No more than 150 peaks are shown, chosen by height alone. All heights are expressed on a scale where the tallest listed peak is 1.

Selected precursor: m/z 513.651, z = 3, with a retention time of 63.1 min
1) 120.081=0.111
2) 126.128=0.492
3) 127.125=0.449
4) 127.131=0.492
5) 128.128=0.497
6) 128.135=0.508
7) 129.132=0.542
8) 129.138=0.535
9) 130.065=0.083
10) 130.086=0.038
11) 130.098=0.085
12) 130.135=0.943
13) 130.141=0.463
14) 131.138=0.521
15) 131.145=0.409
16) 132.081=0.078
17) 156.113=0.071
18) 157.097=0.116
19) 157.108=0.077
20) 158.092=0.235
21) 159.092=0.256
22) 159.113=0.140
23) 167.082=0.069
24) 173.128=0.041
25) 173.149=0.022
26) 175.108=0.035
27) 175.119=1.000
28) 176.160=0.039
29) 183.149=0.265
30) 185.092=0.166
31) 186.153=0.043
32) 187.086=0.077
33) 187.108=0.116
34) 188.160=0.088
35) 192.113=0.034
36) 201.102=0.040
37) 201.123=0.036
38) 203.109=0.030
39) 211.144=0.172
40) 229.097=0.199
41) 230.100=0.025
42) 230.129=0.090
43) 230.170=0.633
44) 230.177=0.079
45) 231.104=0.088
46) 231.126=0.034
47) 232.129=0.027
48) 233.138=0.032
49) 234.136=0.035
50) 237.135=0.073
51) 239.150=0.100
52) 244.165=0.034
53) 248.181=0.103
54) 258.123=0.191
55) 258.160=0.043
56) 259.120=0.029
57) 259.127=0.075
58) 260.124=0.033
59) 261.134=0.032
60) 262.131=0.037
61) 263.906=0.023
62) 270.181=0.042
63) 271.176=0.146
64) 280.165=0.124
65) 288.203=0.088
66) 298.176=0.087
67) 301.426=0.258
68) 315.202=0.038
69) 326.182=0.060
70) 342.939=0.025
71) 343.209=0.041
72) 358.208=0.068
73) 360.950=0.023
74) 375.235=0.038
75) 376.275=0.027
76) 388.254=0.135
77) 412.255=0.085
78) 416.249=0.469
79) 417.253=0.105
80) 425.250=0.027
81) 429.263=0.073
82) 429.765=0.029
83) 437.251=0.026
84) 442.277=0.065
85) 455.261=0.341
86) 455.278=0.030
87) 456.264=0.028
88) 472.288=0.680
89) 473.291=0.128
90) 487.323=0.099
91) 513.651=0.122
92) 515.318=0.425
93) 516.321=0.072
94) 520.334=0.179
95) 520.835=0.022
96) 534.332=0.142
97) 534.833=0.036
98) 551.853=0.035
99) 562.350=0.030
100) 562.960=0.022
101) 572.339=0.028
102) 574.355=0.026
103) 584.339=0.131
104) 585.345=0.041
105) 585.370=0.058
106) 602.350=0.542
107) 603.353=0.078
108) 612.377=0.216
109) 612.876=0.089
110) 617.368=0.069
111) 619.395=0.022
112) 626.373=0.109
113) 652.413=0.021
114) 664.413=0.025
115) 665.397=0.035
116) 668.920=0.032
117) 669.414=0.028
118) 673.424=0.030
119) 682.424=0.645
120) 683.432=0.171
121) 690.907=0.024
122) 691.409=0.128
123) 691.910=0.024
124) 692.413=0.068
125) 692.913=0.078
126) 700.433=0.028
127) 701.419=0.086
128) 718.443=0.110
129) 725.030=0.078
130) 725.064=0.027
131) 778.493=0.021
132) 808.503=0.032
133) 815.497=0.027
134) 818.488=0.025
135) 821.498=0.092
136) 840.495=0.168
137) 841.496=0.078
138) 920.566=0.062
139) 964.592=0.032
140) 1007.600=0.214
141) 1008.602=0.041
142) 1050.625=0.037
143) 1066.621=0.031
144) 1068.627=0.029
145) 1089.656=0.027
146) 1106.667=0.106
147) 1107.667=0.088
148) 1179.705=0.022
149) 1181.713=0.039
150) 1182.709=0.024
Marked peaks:
reporter 126.128
reporter 127.125
reporter 127.131
reporter 128.128
reporter 128.135
reporter 129.132
reporter 129.138
reporter 130.135
reporter 130.141
reporter 131.138
reporter 131.145
int. PS-CO 157.097
y1-H2O+ 157.108
y1-NH3+ 158.092
imm. W 159.092
int. VS-CO 159.113
int. PS-H2O 167.082
int. SI-CO 173.128
y1+ 175.119
int. PL-CO 183.149
int. PS 185.092
int. VS 187.108
int. SI 201.123
int. PL 211.144
tag ion 230.170
y2-NH3+ 271.176
int. LPS-H2O 280.165
y2+ 288.203
int. LPS 298.176
int. SVR 343.209
y3-NH3+ 358.208
y3+ 375.235
a1+ 388.254
b1+ 416.249
b1+ 13C 417.253
b5++ 429.263
b5++ 13C 429.765
int. VSVR 442.277
y4-NH3+ 455.261
y4-NH3+ 13C 456.264
y4+ 472.288
y4+ 13C 473.291
a2+ 487.323
precursor+++ 513.651
b2+ 515.318
b2+ 13C 516.321
b7++ 534.332
b7++ 13C 534.833
y10++ 562.350
a3+ 574.355
b3-H2O+ 584.339
b3-H2O+ 13C 585.345
y5+ 585.370
b3+ 602.350
b3+ 13C 603.353
b9-H2O++ 617.368
b9++ 626.373
y6-H2O+ 664.413
y6-NH3+ 665.397
a4+ 673.424
y6+ 682.424
y6+ 13C 683.432
b4+ 701.419
y7-NH3+ 821.498
b5-NH3+ 840.495
b5-NH3+ 13C 841.496
y8-NH3+ 920.566
y9-NH3+ 1007.600
y9-NH3+ 13C 1008.602
b7-NH3+ 1050.625
y10-NH3+ 1106.667
y10-NH3+ 13C 1107.667
First choice: [TMT6plex]-WVSVRPLPSIR (prob. 99%)
Theoretical neutral mass: 1537.9296 Da | Intensity explained: 78% | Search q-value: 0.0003 | Neutral mass: 1537.931 Da | Residues whose order the peaks leave open: none

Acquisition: Sample: Mus musculus. Experimental condition: run type: fraction series; material: hippocampus; time: 12 months of age; extract: RIPA-insoluble fraction (8 M urea, 2% SDS); tmt mix: wild type and N40K transgenic; fraction: 32. Protein cleavage by trypsin. Acquisition details: instrument Q Exactive HF, fragmentation HCD.